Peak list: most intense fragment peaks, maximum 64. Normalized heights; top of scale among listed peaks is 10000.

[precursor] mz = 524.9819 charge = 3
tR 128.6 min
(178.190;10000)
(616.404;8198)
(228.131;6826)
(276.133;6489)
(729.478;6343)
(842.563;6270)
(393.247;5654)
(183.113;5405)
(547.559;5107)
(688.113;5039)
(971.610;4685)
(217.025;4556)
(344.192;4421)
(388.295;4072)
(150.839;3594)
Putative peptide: LNFQVELLLDKLK (99%)
Elemental formula: C74H125N17O20 | Calculated monoisotopic mass: 1571.9287 Da | Intensity explained: 49% | Cleavages seen: 6 of 12 | Neutral mass: 1571.924 Da | Order not fixed by the main ion series: L1-N2, F3-V5, L9-D10, K11-K13
Matched peaks: 616.404 (y5), 228.131 (b2), 276.133 (int FQ), 729.478 (y6), 842.563 (y7), 971.610 (y8), 388.295 (y3)

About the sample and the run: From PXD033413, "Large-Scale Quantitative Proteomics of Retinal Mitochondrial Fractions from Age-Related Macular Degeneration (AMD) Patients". Sample source (organism): Homo sapiens. The sample: material: retinal pigment epithelium, organelle-enriched fraction; clinical group: early AMD (Minnesota Grading System stage 2). Proteins were digested with trypsin. Analysis was carried out on Orbitrap Fusion Lumos.